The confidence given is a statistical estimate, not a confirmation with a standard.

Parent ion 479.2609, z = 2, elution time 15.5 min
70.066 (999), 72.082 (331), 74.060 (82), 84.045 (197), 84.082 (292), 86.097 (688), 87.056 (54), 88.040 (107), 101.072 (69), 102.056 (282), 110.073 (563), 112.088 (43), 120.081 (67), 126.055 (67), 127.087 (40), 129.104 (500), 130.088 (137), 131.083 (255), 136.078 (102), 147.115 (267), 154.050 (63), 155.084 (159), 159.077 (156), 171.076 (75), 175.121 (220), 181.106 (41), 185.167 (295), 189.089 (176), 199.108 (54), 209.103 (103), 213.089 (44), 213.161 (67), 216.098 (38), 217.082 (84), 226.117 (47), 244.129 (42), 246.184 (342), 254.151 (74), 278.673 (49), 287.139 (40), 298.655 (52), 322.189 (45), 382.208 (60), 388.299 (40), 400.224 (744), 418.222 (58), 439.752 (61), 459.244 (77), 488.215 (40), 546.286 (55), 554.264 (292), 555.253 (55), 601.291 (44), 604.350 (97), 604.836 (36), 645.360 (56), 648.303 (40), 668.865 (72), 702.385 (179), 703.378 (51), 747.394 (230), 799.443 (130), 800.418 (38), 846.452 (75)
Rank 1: SAPGVQGDVK
Estimated probability: 99%
Monoisotopic mass: 956.4927 Da; Precursor mass error: +15.2 ppm; Explained intensity: 53%; Bond coverage: 7 of 9; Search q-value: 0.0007; Taxon: Homo sapiens; Precursor neutral mass: 956.507 Da; Cleavage: one end was not made by the enzyme; Residues the ladder does not order: S1-A2, G7-D8
Peak labels:
70.066 999 immonium P
72.082 331 immonium V
74.060 82 n/a
84.045 197 immonium Q-NH3
84.082 292 immonium K-NH3
86.097 688 n/a
87.056 54 n/a
88.040 107 immonium D
101.072 69 immonium Q
102.056 282 n/a
110.073 563 n/a
112.088 43 n/a
120.081 67 n/a
126.055 67 n/a
127.087 40 n/a
129.104 500 y1-H2O
130.088 137 y1-NH3
131.083 255 a2
136.078 102 n/a
147.115 267 y1
154.050 63 n/a
155.084 159 n/a
159.077 156 b2
171.076 75 n/a
175.121 220 n/a
181.106 41 n/a
185.167 295 n/a
189.089 176 n/a
199.108 54 n/a
209.103 103 n/a
213.089 44 n/a
213.161 67 n/a
216.098 38 n/a
217.082 84 n/a
226.117 47 n/a
244.129 42 n/a
246.184 342 y2
254.151 74 PGV internal
278.673 49 n/a
287.139 40 n/a
298.655 52 n/a
322.189 45 n/a
382.208 60 n/a
388.299 40 n/a
400.224 744 y8++
418.222 58 y4
439.752 61 n/a
459.244 77 n/a
488.215 40 n/a
546.286 55 y5
554.264 292 PGVQGD internal
555.253 55 n/a
601.291 44 n/a
604.350 97 n/a
604.836 36 n/a
645.360 56 y6
648.303 40 n/a
668.865 72 n/a
702.385 179 y7
703.378 51 n/a
747.394 230 n/a
799.443 130 y8
800.418 38 n/a
846.452 75 n/a

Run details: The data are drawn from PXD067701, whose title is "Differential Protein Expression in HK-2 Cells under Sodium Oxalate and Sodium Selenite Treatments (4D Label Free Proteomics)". Derived from Homo sapiens. Conditions of this sample: strain: HK-2; material: cells; treatment: sodium oxalate. Digestion was done with trypsin. The instrument in this experiment was Q Exactive; ions were fragmented by HCD.